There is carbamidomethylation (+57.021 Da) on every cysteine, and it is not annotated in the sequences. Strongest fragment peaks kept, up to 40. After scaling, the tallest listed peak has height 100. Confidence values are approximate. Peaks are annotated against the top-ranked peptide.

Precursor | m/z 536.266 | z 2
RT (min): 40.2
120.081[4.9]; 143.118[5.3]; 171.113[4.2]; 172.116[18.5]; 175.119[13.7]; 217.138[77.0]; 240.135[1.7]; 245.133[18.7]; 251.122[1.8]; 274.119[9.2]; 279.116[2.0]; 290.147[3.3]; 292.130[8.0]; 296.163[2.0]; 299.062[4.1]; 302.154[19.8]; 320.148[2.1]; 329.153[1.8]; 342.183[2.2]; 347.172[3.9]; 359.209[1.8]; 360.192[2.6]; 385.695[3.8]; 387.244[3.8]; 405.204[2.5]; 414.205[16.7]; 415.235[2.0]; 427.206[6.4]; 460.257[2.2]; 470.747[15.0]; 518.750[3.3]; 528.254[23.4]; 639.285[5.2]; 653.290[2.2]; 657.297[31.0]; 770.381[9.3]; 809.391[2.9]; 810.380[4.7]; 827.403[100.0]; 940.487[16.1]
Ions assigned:
internal-LG-CO	143.12
internal-LG	171.11
y1	175.12
a2	217.14
b2	245.13
y2	290.15
b3	302.15
y5-H2O++	320.15
y5++	329.15
y6++	385.70
a4	387.24
y7-H2O++	405.20
y7++	414.21
b4	415.24
y3	427.21
y8++	470.75
y4	528.25
y5-H2O	639.29
y5	657.30
y6	770.38
y7-H2O	809.39
y7-NH3	810.38
y7	827.40
y8	940.49
Sequence: MLGLETHDR (high, 99%)
Formula: C44H74N14O15S; Matched intensity: 85%; From protein: COP9 signalosome complex subunit 5 (COPS5, Q92905); Protein positions: 286-294; Species: Homo sapiens

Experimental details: Sample organism: Homo sapiens. Tandem mass spectra were obtained by HCD.